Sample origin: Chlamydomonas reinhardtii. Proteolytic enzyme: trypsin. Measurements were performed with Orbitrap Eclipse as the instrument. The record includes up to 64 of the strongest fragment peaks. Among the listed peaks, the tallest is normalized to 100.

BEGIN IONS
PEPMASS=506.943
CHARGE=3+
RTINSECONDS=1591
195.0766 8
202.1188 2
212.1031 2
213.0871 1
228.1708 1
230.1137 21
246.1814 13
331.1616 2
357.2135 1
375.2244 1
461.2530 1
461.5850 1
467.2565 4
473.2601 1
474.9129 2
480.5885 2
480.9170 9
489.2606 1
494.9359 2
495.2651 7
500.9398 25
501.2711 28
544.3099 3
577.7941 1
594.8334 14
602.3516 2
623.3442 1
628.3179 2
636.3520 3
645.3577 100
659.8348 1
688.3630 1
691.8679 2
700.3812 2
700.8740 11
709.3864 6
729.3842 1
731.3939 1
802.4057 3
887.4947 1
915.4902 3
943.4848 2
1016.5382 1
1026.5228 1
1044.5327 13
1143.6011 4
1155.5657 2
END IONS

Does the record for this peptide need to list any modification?
No modification to report.

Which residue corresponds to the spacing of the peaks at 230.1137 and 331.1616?
Taking the difference yields 101.0479, in agreement with threonine (T), residue mass 101.0477.

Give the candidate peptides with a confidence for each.
1. TQTTTRVENIEVK - confident

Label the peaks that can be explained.
246.1814: y2
375.2244: y3
602.3516: y5
731.3939: y6
544.3099: y9++
594.8334: y10++
645.3577: y11++
709.3864: y12++
473.2601: y12+++
230.1137: b2
331.1616: b3
228.1708: y2-H2O
357.2135: y3-H2O
636.3520: y11-H2O++
700.3812: y12-H2O++
700.8740: y12-NH3++
212.1031: b2-H2O
213.0871: b2-NH3
628.3179: b11-H2O++
202.1188: a2
500.9398: precursor-H2O+++
501.2711: precursor-NH3+++